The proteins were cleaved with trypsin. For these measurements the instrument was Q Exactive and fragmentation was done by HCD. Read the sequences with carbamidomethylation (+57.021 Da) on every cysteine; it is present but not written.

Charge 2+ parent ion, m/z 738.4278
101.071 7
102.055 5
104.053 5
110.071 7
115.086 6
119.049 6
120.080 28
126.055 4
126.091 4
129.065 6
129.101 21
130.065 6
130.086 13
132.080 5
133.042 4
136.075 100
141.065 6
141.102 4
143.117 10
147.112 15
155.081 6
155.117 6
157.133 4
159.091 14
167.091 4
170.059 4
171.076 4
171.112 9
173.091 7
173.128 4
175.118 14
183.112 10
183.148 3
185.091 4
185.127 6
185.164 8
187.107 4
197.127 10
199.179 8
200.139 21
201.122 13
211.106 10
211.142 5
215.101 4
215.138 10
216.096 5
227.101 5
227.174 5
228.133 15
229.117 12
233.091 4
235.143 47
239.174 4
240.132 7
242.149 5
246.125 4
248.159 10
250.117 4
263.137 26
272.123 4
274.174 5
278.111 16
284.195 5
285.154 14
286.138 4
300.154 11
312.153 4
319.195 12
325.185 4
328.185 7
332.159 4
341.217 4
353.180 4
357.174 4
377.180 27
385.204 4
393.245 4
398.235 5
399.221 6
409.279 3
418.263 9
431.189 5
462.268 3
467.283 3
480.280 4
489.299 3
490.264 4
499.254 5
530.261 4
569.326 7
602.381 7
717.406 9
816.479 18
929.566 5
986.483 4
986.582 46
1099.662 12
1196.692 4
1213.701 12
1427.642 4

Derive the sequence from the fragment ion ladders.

Converting the precursor at m/z 738.4278 (2+) to neutral mass gives 1474.841 Da.

The y series goes from the C-terminus, and its starting value is water plus a proton (19.018):
y1 147.112: +128.094 = K
y2 248.159: +101.047 = T
y3 319.195: +71.036 = A
y4 418.263: +99.068 = V
y5 489.299: +71.036 = A
y6 602.381: +113.082 = L/I
y7 717.406: +115.025 = D
y8 816.479: +99.073 = V
y9 929.566: +113.087 = L/I
y10 986.582: +57.016 = G
y11 1099.662: +113.080 = L/I
y12 1213.701: +114.039 = N
Delta (MH+ - last y): 262.15 = perhaps V + Y (order unknown)

Beginning at a proton (1.007), read the b ions from the N-terminus:
b2 263.137: +262.130 = perhaps V + Y (order unknown)
b3 377.180: +114.043 = N
b4 490.264: +113.084 = L/I

The steps fix {262.130}NLGLVDLAVATK, where a mass stands for residues that they leave open. Any L could be I.

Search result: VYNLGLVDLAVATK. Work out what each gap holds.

VY accounts for the 262.130 gap (calc. 262.132).
Its calculated mass is 1474.840 Da, and the precursor gives 1474.841.

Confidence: 99%
Ion assignments:
ion	m/z
imm. Y	136.075
a(2)+	235.143
y(10)+	986.582
b(3)+	377.180
b(2)+	263.137
y(1)-H2O+	129.101
internal-NL-CO	200.139
y(8)+	816.479
internal-YN	278.111
internal-NL	228.133
y(1)+	147.112
internal-NLG	285.154
internal-DL-CO	201.122
y(1)-NH3+	130.086
y(3)+	319.195
internal-DL	229.117
y(12)+	1213.701
y(11)+	1099.662
internal-DLA	300.154
y(2)+	248.159
internal-LG-CO	143.117
internal-LG	171.112
y(7)+	717.406
y(4)+	418.263
y(6)+	602.381
internal-LVD	328.185
internal-AT	173.091
internal-VDLA	399.221
internal-AT-H2O	155.081
internal-LA	185.127
y(9)+	929.566
internal-LGL	284.195
internal-AVA	242.149
internal-NLGL	398.235
b(4)+	490.264
internal-GLVD	385.204
y(12)-NH3+	1196.692
internal-VD-CO	187.107
b(5)-NH3+	530.261
internal-LA-CO	157.133
internal-VD	215.101
internal-YN-CO	250.117
a(4)+	462.268
y(5)+	489.299